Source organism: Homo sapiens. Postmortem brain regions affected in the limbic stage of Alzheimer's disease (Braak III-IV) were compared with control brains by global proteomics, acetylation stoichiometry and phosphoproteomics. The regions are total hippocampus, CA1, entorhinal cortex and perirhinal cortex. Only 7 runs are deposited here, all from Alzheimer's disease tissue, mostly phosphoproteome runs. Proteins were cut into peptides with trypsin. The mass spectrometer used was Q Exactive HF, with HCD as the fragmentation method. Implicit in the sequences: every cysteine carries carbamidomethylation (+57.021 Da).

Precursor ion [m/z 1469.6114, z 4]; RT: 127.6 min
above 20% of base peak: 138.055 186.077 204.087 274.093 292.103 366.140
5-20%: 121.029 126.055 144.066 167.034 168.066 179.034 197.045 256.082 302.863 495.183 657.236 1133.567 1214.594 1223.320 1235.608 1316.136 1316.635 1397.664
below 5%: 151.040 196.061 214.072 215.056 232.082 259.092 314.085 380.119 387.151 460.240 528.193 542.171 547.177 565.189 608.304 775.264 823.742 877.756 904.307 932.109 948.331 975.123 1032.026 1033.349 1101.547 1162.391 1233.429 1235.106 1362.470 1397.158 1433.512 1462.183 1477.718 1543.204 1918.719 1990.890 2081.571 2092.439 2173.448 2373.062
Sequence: no confident match